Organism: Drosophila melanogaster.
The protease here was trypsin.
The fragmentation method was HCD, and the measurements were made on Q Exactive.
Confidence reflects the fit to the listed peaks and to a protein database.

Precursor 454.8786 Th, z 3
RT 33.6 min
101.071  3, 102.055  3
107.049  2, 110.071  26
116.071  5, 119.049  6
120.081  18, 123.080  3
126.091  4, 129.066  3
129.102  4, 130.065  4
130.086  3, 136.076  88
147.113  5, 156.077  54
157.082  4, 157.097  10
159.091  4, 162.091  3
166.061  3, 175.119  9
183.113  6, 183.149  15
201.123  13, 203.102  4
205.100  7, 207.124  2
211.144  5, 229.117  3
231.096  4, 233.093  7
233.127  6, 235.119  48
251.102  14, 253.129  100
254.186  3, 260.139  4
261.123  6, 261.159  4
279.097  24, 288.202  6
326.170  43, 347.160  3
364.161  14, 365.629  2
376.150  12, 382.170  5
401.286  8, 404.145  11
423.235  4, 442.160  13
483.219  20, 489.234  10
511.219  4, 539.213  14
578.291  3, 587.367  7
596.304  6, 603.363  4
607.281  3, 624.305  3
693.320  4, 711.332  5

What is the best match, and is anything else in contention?
YDYPLDLTEPH (0.99)

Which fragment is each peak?
imm E	102.06
imm H	110.07
imm Y	136.08
y1	156.08
y1 isotope	157.08
int(PL-CO)	183.15
int(LD-CO)	201.12
int(TE-CO)	203.10
int(PL)	211.14
int(LD)	229.12
int(TE)	231.10
int(YP-CO)	233.13
y2-H2O	235.12
a2	251.10
y2	253.13
int(YP)	261.12
b2	279.10
int(PLD)	326.17
y6-H2O++	347.16
y3-H2O	364.16
int(DYP)	376.15
y3	382.17
b3	442.16
y4	483.22
int(DYPL)	489.23
a4	511.22
b4	539.21
y5-H2O	578.29
y5	596.30
y6-H2O	693.32
y6	711.33

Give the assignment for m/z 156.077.
At m/z 156.077 the ion is y1, which denotes the last residue (H), charge 1+.

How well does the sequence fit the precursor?
m/z calculated: 454.8786. Resulting error: 0.0 ppm.

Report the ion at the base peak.
What appears at m/z 253.129 is y2, namely the last 2 residues (PH), charge 1+.